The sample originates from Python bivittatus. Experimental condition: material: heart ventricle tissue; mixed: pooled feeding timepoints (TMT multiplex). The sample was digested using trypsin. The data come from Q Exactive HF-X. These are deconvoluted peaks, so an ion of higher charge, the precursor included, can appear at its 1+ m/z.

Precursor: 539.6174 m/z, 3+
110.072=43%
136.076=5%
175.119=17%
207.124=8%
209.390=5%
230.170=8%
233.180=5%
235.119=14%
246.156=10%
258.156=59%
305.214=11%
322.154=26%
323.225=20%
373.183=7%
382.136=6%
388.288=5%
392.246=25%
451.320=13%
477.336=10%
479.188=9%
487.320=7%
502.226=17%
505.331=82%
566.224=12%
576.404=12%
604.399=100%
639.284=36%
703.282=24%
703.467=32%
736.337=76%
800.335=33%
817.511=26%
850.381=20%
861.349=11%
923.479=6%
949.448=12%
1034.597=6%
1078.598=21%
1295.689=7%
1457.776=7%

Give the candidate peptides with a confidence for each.
(+304.21)-SLVVNPHEDM(+15.99)R - very high

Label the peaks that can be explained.
175.12 is y1 | 322.15 is y2 | 566.22 is y4 | 703.28 is y5 | 800.34 is y6 | 392.25 is b1 | 505.33 is b2 | 604.40 is b3 | 703.47 is b4 | 817.51 is b5 | 1295.69 is b9 | 258.16 is y2-CH4SO | 373.18 is y3-CH4SO | 502.23 is y4-CH4SO | 639.28 is y5-CH4SO | 736.34 is y6-CH4SO | 850.38 is y7-CH4SO | 949.45 is y8-CH4SO | 487.32 is b2-H2O | 1034.60 is b7-NH3 | 477.34 is a2 | 576.40 is a3 | 207.12 is int. PH-CO | 235.12 is int. PH | 382.14 is int. HED | 479.19 is int. PHED | 110.07 is imm. H | 305.21 is intact tag

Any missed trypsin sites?
None.

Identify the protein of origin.
Serine/threonine-protein kinase TOR (MTOR, A0A9F5I9E5), residues 1641 to 1651.

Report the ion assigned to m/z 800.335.
m/z 800.335 is due to y6, that is, the last 6 residues (PHEDMR), charge 1+.